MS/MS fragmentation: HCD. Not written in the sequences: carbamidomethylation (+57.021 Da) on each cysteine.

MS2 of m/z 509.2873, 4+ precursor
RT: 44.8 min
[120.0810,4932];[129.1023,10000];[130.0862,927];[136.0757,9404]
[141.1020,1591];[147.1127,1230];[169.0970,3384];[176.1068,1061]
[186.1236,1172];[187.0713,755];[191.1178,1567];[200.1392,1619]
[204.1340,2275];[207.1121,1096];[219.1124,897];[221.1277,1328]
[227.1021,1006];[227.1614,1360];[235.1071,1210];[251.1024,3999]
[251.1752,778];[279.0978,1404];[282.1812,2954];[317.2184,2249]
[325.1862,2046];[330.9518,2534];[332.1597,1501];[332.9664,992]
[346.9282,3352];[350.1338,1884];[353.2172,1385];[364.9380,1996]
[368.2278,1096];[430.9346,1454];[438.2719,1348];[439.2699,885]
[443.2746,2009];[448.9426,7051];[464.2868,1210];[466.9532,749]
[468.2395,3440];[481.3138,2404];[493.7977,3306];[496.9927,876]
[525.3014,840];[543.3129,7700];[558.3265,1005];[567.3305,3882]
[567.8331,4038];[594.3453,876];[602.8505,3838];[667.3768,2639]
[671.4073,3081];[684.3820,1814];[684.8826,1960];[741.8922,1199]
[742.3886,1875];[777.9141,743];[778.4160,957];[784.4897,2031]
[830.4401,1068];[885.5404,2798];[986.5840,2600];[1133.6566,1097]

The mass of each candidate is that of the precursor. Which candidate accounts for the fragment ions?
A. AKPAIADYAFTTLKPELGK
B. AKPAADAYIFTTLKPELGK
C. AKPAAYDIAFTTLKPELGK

Option A.

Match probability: 99%
Fragment assignments:
120.0810 immonium F
129.1023 y1-H2O
130.0862 y1-NH3
136.0757 immonium Y
141.1020 int. PA-CO
147.1127 y1
169.0970 int. PA
176.1068 b4-NH3++
186.1236 y2-H2O
187.0713 int. AD
191.1178 int. AF-CO
200.1392 b2
204.1340 y2
207.1121 int. YA-CO
219.1124 int. AF
227.1021 int. PE
235.1071 int. YA
251.1024 int. DY-CO
279.0978 int. DY
282.1812 int. PAI
317.2184 y3
325.1862 b7-H2O++
350.1338 int. ADY
353.2172 int. PAIA
368.2278 b4
443.2746 y8++
464.2868 b5-NH3
481.3138 b5
493.7977 y9++
525.3014 y5-H2O
543.3129 y5
558.3265 y10-H2O++
567.3305 y10++
567.8331 y10++ M+1
602.8505 y11++
667.3768 b7
671.4073 y6
684.3820 y12++
684.8826 y12++ M+1
741.8922 y13++
742.3886 y13++ M+1
784.4897 y7
830.4401 b8
885.5404 y8
986.5840 y9
1133.6566 y10